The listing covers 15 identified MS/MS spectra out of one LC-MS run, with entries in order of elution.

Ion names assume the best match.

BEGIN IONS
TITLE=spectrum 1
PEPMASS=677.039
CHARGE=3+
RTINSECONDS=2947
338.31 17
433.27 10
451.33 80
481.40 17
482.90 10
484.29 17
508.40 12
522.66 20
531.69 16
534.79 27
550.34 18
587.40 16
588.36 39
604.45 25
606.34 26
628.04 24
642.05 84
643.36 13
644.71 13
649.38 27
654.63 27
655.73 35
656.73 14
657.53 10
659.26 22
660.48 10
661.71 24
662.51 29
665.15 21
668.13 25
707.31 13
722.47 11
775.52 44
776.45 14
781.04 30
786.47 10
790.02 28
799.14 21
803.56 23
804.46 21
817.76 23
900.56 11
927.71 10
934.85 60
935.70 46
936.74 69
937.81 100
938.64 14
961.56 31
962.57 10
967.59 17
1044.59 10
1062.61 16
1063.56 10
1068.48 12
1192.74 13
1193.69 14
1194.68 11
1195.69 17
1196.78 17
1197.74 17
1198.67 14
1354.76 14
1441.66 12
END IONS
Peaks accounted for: 451.33 -> y1 +K(+304.21); 588.36 -> y2 +H; 338.31 -> y3^2 +S; 804.46 -> y4 +E; 967.59 -> y5 +Y; 484.29 -> y5^2; 1068.48 -> y6 +T; 534.79 -> y6^2; 628.04 -> y7^2 +W; 799.14 -> y10^2 +TQL; 433.27 -> b1 +(+304.21)-Q; 662.51 -> b3 +TQ; 775.52 -> b4 +L; 961.56 -> b5 +W; 481.40 -> b5^2; 1062.61 -> b6 +T; 1354.76 -> b8 +YE; 1441.66 -> b9 +S; 786.47 -> y4-H2O; 1044.59 -> b6-H2O; 604.45 -> b7-H2O^2; 781.04 -> b10-H2O^2; 790.02 -> b10^2 or y10-H2O^2; 776.45 -> b4 M+1; 962.57 -> b5 M+1; 1063.56 -> b6 M+1
Peptide: (+304.21)-QTQLWTYESHK(+304.21) - 99%
Calculated monoisotopic mass: 2028.0926 Da

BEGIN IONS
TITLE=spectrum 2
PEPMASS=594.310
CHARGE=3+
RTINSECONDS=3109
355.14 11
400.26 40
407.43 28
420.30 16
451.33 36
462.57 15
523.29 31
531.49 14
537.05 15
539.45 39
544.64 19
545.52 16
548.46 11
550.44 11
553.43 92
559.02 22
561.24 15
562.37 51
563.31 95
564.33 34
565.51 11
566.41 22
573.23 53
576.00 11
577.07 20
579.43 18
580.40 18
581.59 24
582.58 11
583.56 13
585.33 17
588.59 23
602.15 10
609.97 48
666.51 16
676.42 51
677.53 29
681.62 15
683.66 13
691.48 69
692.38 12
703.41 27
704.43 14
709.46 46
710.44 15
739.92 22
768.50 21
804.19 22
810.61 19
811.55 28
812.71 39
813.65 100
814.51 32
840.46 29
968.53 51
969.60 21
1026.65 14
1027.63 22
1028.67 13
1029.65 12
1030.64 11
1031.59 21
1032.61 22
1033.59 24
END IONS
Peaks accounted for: 400.26 -> y3 +PQR; 563.31 -> y4 +Y; 676.42 -> y5 +L; 537.05 -> y8^2 +MQH; 562.37 -> b2 +(+304.21)-EQ; 709.46 -> b3 +F; 840.46 -> b4 +M; 968.53 -> b5 +Q; 553.43 -> b6^2 +H; 609.97 -> b7^2 +L; 691.48 -> b8^2 +Y; 739.92 -> b9^2 +P; 804.19 -> b10^2 +Q; 407.43 -> y6^2 or y9^3; 588.59 -> precursor-H2O^3; 564.33 -> y4 M+1; 677.53 -> y5 M+1; 710.44 -> b3 M+1; 969.60 -> b5 M+1
Peptide: (+304.21)-EQFMQHLYPQR - 99%
Calculated monoisotopic mass: 1779.9051 Da

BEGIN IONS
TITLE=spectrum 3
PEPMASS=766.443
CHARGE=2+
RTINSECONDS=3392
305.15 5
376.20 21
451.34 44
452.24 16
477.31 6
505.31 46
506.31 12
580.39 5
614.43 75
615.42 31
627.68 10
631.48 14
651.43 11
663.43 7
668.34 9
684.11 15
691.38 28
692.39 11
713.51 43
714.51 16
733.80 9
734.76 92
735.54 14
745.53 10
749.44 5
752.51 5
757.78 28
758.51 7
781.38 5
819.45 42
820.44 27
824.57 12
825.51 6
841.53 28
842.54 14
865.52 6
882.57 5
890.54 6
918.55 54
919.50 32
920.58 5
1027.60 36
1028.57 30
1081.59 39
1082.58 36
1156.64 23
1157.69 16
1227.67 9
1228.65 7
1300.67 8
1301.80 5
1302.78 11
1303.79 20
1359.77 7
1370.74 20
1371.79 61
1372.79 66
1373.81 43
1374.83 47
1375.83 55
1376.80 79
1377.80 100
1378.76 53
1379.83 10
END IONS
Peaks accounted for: 451.34 -> y1 +K(+304.21); 614.43 -> y2 +Y; 713.51 -> y3 +V; 841.53 -> y4 +Q; 1027.60 -> y5 +W; 1156.64 -> y6 +E; 376.20 -> b1 +(+304.21)-A; 505.31 -> b2 +E; 691.38 -> b3 +W; 819.45 -> b4 +Q; 918.55 -> b5 +V; 1081.59 -> b6 +Y; 824.57 -> y4-NH3; 477.31 -> a2; 663.43 -> a3; 890.54 -> a5; 757.78 -> precursor-H2O^2; 452.24 -> y1 M+1; 506.31 -> b2 M+1; 615.42 -> y2 M+1; 692.39 -> b3 M+1; 714.51 -> y3 M+1; 820.44 -> b4 M+1; 825.51 -> y4-NH3 M+1; 842.54 -> y4 M+1; 919.50 -> b5 M+1; 1157.69 -> y6 M+1
Peptide: (+304.21)-AEWQVYK(+304.21) - 99%
Calculated monoisotopic mass: 1530.8692 Da

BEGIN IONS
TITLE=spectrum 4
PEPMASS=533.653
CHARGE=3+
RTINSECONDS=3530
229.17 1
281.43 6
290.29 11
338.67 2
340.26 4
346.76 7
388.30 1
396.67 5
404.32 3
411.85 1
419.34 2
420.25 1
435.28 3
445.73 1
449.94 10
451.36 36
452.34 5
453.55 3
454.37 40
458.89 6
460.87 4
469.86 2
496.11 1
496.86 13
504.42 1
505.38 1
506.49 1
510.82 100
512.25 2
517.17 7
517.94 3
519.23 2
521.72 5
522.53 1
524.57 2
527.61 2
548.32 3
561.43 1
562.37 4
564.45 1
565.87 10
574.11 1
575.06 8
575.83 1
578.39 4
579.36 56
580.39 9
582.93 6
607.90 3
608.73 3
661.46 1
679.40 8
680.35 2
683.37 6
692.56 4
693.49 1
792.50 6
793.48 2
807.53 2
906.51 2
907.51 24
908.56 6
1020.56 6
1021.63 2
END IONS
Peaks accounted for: 451.36 -> y1 +K(+304.21); 579.36 -> y2 +Q; 290.29 -> y2^2; 692.56 -> y3 +I; 346.76 -> y3^2; 807.53 -> y4 +D; 404.32 -> y4^2; 460.87 -> y5^2 +I; 679.40 -> b3 +(+304.21)-NLM(+15.99); 792.50 -> b4 +I; 396.67 -> b4^2; 907.51 -> b5 +D; 454.37 -> b5^2; 1020.56 -> b6 +I; 510.82 -> b6^2; 575.06 -> b7^2 +Q; 562.37 -> y2-NH3; 565.87 -> b7-H2O^2; 452.34 -> y1 M+1; 580.39 -> y2 M+1; 680.35 -> b3 M+1; 693.49 -> y3 M+1; 793.48 -> b4 M+1; 908.56 -> b5 M+1; 1021.63 -> b6 M+1
Peptide: (+304.21)-NLM(+15.99)IDIQK(+304.21) - 99%
Calculated monoisotopic mass: 1597.9359 Da

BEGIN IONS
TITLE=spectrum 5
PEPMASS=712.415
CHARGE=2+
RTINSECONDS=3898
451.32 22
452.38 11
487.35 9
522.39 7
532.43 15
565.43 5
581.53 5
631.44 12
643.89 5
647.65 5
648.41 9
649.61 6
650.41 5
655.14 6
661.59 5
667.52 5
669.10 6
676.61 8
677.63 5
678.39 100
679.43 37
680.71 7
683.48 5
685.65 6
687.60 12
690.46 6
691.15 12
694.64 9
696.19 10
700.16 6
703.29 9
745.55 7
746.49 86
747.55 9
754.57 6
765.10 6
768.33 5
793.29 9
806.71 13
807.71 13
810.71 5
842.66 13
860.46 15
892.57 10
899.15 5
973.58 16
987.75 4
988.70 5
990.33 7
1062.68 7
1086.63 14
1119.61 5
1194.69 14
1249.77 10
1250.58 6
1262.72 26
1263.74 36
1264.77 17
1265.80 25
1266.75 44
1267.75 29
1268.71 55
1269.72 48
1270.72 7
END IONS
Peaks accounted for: 451.32 -> y3 +LYR; 678.39 -> y5 +NI; 892.57 -> y7 +VD; 1062.68 -> y9 +GI; 532.43 -> b3 +(+304.21)-GGI; 631.44 -> b4 +V; 746.49 -> b5 +D; 860.46 -> b6 +N; 973.58 -> b7 +I; 1086.63 -> b8 +L; 1249.77 -> b9 +Y; 703.29 -> precursor-H2O^2; 679.43 -> y5 M+1; 747.55 -> b5 M+1; 1250.58 -> b9 M+1
Peptide: (+304.21)-GGIVDNILYR - 99%
Calculated monoisotopic mass: 1422.8156 Da

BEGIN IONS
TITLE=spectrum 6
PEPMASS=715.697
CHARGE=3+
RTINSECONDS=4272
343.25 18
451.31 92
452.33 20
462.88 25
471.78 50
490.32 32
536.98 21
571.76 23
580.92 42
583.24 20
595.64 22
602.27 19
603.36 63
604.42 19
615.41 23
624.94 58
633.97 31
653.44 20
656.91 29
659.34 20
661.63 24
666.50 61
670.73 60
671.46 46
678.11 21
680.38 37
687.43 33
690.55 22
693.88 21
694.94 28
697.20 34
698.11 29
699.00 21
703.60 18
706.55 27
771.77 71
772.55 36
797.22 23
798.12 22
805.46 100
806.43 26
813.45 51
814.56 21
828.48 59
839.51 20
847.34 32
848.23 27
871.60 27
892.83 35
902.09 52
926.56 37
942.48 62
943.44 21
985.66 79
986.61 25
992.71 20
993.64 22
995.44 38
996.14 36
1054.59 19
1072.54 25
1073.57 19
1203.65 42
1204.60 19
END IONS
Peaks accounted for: 343.25 -> y3 +PAR; 490.32 -> y4 +F; 603.36 -> y5 +I; 805.46 -> y7 +SD; 942.48 -> y8 +H; 471.78 -> y8^2; 580.92 -> y10^2 +SM; 871.60 -> y15^2; 666.50 -> b3 +(+304.21)-VVY; 813.45 -> b4 +F; 985.66 -> b6 +GD; 1072.54 -> b7 +S; 1203.65 -> b8 +M; 602.27 -> b8^2; 670.73 -> b9^2 +H; 771.77 -> b11^2 +SD; 828.48 -> b12^2 +I; 902.09 -> b13^2 +F; 462.88 -> y8-H2O^2; 1054.59 -> b7-H2O; 604.42 -> y5 M+1; 806.43 -> y7 M+1; 814.56 -> b4 M+1; 943.44 -> y8 M+1; 986.61 -> b6 M+1; 1204.60 -> b8 M+1
Peptide: (+304.21)-VVYFGDSMHSDIFPAR - 99%
Calculated monoisotopic mass: 2144.0686 Da

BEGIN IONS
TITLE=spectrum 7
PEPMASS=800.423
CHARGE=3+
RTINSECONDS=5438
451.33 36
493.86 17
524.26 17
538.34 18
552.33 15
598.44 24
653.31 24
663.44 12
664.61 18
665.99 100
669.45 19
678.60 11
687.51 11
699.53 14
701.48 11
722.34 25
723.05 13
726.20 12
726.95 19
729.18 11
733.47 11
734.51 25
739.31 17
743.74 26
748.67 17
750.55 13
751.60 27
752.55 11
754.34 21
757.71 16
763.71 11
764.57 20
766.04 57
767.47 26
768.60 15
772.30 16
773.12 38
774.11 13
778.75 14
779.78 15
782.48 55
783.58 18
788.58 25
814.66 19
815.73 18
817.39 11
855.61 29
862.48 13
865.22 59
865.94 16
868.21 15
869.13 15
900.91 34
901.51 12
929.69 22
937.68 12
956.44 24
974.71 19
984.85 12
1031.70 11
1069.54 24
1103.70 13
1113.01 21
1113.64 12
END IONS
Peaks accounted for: 524.26 -> y4; 653.31 -> y5 +E; 754.34 -> y6 +T; 956.44 -> y8 +TT; 1069.54 -> y9 +L; 733.47 -> b3 +(+304.21)-NWQ; 1103.70 -> b7; 665.99 -> b9^2 +NI; 773.12 -> b11^2 +LT; 1031.70 -> b16^2; 865.22 -> b13-H2O^2
Peptide: (+304.21)-NWQVTAVNILTTTEEGYR - 90%
Calculated monoisotopic mass: 2398.2453 Da

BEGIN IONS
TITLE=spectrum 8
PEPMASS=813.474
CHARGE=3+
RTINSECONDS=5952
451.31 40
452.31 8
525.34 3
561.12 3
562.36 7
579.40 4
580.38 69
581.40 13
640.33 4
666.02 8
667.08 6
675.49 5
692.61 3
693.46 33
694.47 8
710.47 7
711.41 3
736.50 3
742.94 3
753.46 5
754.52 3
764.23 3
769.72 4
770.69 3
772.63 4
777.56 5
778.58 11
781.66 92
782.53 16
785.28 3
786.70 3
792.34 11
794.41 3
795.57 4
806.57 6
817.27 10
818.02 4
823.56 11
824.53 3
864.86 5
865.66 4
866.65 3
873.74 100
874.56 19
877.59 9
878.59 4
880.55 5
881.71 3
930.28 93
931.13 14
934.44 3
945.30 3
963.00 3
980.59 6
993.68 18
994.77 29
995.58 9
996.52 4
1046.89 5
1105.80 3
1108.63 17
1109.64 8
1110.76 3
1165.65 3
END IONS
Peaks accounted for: 451.31 -> y1 +K(+304.21); 580.38 -> y2 +E; 693.46 -> y3 +L; 806.57 -> y4 +L; 877.59 -> y5 +A; 666.02 -> y9^2; 710.47 -> b3 +(+304.21)-EYL; 823.56 -> b4 +I; 880.55 -> b5 +G; 993.68 -> b6 +L; 1108.63 -> b7 +D; 781.66 -> b11^2; 817.27 -> b12^2 +A; 873.74 -> b13^2 +L; 930.28 -> b14^2 +L; 562.36 -> y2-H2O; 675.49 -> y3-H2O; 994.77 -> b15^2 or y15-NH3^2; 452.31 -> y1 M+1; 581.40 -> y2 M+1; 694.47 -> y3 M+1; 711.41 -> b3 M+1; 824.53 -> b4 M+1; 878.59 -> y5 M+1; 881.71 -> b5 M+1; 1109.64 -> b7 M+1
Peptide: (+304.21)-EYLIGLDPENLALLEK(+304.21) - 99%
Calculated monoisotopic mass: 2437.3965 Da

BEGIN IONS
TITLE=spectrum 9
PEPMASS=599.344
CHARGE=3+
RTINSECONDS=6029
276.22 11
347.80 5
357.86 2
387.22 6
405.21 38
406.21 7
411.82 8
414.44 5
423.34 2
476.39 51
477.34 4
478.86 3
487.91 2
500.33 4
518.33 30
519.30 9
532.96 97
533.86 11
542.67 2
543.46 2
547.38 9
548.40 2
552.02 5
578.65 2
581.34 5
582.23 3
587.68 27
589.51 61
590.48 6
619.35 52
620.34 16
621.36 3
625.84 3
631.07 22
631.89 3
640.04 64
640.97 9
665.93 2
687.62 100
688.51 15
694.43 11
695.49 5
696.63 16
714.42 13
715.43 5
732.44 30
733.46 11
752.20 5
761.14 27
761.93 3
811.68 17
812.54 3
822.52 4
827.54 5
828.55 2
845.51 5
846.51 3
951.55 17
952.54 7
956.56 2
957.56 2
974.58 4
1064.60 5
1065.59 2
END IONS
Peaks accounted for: 276.22 -> y2 +TR; 405.21 -> y3 +E; 518.33 -> y4 +L; 619.35 -> y5 +T; 732.44 -> y6 +L; 845.51 -> y7 +L; 423.34 -> y7^2; 974.58 -> y8 +E; 487.91 -> y8^2; 552.02 -> y9^2 +Q; 547.38 -> b2 +(+304.21)-EL; 694.43 -> b3 +F; 822.52 -> b4 +Q; 411.82 -> b4^2; 951.55 -> b5 +E; 476.39 -> b5^2; 1064.60 -> b6 +L; 532.96 -> b6^2; 589.51 -> b7^2 +L; 640.04 -> b8^2 +T; 696.63 -> b9^2 +L; 761.14 -> b10^2 +E; 811.68 -> b11^2 +T; 387.22 -> y3-H2O; 500.33 -> y4-H2O; 714.42 -> y6-H2O; 827.54 -> y7-H2O; 956.56 -> y8-H2O; 631.07 -> b8-H2O^2; 687.62 -> b9-H2O^2; 519.30 -> y4 M+1; 548.40 -> b2 M+1; 620.34 -> y5 M+1; 695.49 -> b3 M+1; 733.46 -> y6 M+1; 846.51 -> y7 M+1; 952.54 -> b5 M+1; 1065.59 -> b6 M+1
Peptide: (+304.21)-ELFQELLTLETR - 99%
Calculated monoisotopic mass: 1795.0052 Da

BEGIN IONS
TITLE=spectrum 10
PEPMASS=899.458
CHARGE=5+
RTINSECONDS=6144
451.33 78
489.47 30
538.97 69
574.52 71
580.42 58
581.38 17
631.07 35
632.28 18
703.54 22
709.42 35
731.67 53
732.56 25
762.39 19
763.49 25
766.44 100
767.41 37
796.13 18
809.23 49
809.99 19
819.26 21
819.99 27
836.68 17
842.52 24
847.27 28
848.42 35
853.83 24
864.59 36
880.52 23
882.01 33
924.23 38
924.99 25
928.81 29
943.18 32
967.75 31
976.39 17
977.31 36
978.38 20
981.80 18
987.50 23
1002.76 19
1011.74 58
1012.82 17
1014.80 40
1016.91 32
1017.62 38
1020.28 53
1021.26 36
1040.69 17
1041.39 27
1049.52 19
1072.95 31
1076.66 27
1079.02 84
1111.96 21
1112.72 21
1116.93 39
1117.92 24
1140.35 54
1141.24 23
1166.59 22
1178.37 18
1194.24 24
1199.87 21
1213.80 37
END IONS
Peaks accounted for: 451.33 -> y1 +K(+304.21); 580.42 -> y2 +E; 709.42 -> y3 +E; 766.44 -> y4 +G; 819.26 -> y19^3; 848.42 -> y20^3 +S; 924.23 -> y22^3 +DL; 1011.74 -> y24^3 +FD; 1040.69 -> y25^3 +S; 703.54 -> b4; 1076.66 -> b8; 581.38 -> y2 M+1; 767.41 -> y4 M+1
Peptide: (+304.21)-LTLAC(+57.02)GGVALNSFDDLSPDC(+57.02)LGHAGLVYEYTLGEEK(+304.21) - 90%
Calculated monoisotopic mass: 4492.2427 Da

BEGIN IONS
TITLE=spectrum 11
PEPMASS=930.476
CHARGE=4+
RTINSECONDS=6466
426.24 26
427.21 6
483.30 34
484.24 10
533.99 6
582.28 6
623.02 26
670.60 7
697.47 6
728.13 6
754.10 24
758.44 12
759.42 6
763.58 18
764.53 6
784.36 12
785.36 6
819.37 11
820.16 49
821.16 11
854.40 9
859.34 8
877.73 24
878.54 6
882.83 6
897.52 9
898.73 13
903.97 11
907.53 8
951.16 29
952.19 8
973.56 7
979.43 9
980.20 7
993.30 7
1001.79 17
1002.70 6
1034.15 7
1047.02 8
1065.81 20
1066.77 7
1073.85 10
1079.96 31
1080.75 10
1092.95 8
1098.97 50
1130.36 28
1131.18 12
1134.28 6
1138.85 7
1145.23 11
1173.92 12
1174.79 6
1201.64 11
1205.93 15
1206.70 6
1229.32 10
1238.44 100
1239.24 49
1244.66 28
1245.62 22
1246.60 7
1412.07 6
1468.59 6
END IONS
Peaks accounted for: 426.24 -> y4; 483.30 -> y5 +G; 582.28 -> y6 +V; 697.47 -> y7 +D; 784.36 -> y8 +S; 897.52 -> y9 +I; 1244.66 -> y12 +PSY; 623.02 -> y12^2; 859.34 -> y16^2; 882.83 -> b5; 533.99 -> b7^2 +LA; 670.60 -> b10^2 +SGE; 728.13 -> b11^2 +D; 763.58 -> b12^2 +A; 820.16 -> b13^2 +L; 877.73 -> b14^2 +D; 951.16 -> b15^2 +F; 1001.79 -> b16^2 +T; 1065.81 -> b17^2 +Q; 1130.36 -> b18^2 +E; 1173.92 -> b19^2 +S; 1238.44 -> b20^2 +E; 1468.59 -> b24^2; 1229.32 -> b20-H2O^2; 427.21 -> y4 M+1; 484.24 -> y5 M+1; 785.36 -> y8 M+1; 1245.62 -> y12 M+1
Peptide: (+304.21)-ILHTLLASGEDALDFTQESEPSYISDVGPPGR - 99%
Calculated monoisotopic mass: 3717.8698 Da

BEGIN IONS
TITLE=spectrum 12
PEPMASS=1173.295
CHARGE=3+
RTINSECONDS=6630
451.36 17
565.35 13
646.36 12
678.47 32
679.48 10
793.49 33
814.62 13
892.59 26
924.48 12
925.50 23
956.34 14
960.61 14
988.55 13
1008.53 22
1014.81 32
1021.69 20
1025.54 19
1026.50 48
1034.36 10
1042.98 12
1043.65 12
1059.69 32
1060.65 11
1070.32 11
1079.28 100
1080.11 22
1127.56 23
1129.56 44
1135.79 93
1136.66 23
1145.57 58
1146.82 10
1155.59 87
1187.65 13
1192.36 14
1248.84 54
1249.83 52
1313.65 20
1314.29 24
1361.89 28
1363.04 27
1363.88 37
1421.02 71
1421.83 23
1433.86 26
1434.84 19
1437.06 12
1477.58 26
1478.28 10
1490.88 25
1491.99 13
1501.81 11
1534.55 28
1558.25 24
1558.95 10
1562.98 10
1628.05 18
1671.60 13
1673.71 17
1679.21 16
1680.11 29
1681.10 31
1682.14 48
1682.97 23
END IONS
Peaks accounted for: 451.36 -> y1 +K(+304.21); 565.35 -> y2 +N; 678.47 -> y3 +L; 793.49 -> y4 +D; 892.59 -> y5 +V; 1021.69 -> y6 +E; 1248.84 -> y8 +LN; 1361.89 -> y9 +I; 1490.88 -> y10 +E; 1628.05 -> y11 +H; 1042.98 -> y15^2; 1437.06 -> y22^2; 1558.25 -> y24^2 +LE; 646.36 -> b3 +(+304.21)-VLE; 960.61 -> b6 +SIN; 1059.69 -> b7 +V; 1187.65 -> b8 +Q; 1433.86 -> b10 +MD; 1562.98 -> b11 +E; 1014.81 -> b15^2; 1079.28 -> b16^2 +E; 1192.36 -> b18^2 +IL; 1313.65 -> b20^2 +NE; 1421.02 -> b22^2 +VD; 1477.58 -> b23^2 +L; 1534.55 -> b24^2 +N; 1070.32 -> b16-H2O^2; 814.62 -> y11^2 or y18-H2O^3; 1135.79 -> b17^2 or y7; 679.48 -> y3 M+1; 1060.65 -> b7 M+1; 1249.83 -> y8 M+1; 1363.04 -> y9 M+1; 1434.84 -> b10 M+1; 1491.99 -> y10 M+1
Peptide: (+304.21)-VLESINVQMDENTLHEILNEVDLNK(+304.21) - 99%
Calculated monoisotopic mass: 3516.8631 Da

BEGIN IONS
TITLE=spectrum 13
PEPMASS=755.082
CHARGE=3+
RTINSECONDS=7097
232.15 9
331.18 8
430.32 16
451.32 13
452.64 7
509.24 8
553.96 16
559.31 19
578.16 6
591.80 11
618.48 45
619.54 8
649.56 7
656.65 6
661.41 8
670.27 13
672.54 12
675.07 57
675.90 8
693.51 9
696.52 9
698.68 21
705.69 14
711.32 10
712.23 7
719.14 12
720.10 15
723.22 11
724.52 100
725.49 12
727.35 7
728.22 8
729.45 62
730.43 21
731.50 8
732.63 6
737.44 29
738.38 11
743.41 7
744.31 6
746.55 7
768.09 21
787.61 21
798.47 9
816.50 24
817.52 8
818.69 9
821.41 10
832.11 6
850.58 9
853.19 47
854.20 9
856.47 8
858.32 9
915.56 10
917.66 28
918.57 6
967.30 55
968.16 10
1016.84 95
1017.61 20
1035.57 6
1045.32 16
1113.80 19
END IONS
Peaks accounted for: 232.15 -> y2 +GR; 331.18 -> y3 +V; 430.32 -> y4 +V; 559.31 -> y5 +E; 672.54 -> y6 +L; 729.45 -> y7 +G; 816.50 -> y8 +S; 915.56 -> y9 +V; 821.41 -> b5; 1035.57 -> b7 +TL; 618.48 -> b9^2 +AE; 675.07 -> b10^2 +L; 724.52 -> b11^2 +V; 768.09 -> b12^2 +S; 853.19 -> b14^2 +GL; 917.66 -> b15^2 +E; 967.30 -> b16^2 +V; 1016.84 -> b17^2 +V; 1045.32 -> b18^2 +G; 798.47 -> y8-H2O; 787.61 -> b13-H2O^2; 730.43 -> y7 M+1; 817.52 -> y8 M+1
Peptide: (+304.21)-AC(+57.02)ADVTLAELVSGLEVVGR - 90%
Calculated monoisotopic mass: 2262.2214 Da

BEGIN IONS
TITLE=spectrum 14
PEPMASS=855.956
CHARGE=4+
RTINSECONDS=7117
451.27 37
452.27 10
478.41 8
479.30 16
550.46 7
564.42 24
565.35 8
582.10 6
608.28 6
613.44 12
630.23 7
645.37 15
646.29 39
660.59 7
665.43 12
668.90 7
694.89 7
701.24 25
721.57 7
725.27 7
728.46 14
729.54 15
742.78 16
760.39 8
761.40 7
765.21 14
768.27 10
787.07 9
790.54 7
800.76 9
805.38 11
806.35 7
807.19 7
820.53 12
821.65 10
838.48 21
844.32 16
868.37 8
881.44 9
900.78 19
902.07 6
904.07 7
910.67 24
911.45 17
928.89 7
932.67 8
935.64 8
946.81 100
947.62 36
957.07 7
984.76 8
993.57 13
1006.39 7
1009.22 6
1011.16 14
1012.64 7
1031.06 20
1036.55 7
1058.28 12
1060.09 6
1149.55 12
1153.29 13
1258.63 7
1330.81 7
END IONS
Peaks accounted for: 451.27 -> y1 +K(+304.21); 564.42 -> y2 +L; 820.53 -> y4 +QQ; 613.44 -> b6; 760.39 -> b7 +F; 1258.63 -> b12; 701.24 -> b14^2 +AA; 946.81 -> y13^2 or b18-H2O^2; 1011.16 -> y14^2 or b19-H2O^2; 452.27 -> y1 M+1; 565.35 -> y2 M+1
Peptide: (+42.01)-SLVAEAFVSQIAAAEPWPENATLYQQLK(+304.21) - 90%
Calculated monoisotopic mass: 3419.7938 Da

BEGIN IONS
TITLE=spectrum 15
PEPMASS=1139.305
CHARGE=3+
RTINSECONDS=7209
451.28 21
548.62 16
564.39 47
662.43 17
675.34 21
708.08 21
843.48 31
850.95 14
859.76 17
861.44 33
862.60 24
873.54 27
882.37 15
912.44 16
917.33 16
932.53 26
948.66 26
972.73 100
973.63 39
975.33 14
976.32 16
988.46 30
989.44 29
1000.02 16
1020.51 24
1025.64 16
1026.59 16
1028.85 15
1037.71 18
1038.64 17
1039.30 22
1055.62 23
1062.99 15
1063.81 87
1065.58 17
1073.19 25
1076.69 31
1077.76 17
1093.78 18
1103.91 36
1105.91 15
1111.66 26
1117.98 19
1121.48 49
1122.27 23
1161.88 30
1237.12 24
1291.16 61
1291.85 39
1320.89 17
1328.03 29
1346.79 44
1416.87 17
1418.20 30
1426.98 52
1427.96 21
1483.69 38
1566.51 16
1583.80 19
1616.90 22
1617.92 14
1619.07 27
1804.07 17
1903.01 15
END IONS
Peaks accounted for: 451.28 -> y3 +YLR; 564.39 -> y4 +L; 948.66 -> y8; 1076.69 -> y9 +Q; 1619.07 -> y14; 917.33 -> y16^2 +TL; 873.54 -> b5; 972.73 -> b6 +V; 1583.80 -> b12; 1063.81 -> b17^2; 1426.98 -> b24^2; 1483.69 -> b25^2 +L; 1161.88 -> b19-H2O^2; 1418.20 -> b24-H2O^2; 1291.16 -> b21^2 or y11; 973.63 -> b6 M+1; 1077.76 -> y9 M+1
Peptide: (+304.21)-EIVINVPEQSAVTLDNVTLQIDGVLYLR - 90%
Calculated monoisotopic mass: 3414.8935 Da

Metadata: The sample was prepared from Homo sapiens. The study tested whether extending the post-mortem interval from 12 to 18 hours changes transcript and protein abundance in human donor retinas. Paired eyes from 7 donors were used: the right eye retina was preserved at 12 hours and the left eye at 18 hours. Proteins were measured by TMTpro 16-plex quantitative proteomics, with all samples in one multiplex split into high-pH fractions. Conditions of this sample: material: retina (macular punch inferior to fovea); mixed in multiplex: post-mortem interval 12 h and 18 h, 7 donors; fraction: high pH fraction 29% acetonitrile. Cleavage enzyme: trypsin. Fragmentation by CID; spectra measured on Orbitrap Eclipse. Fragment m/z values are accurate only to about 0.5.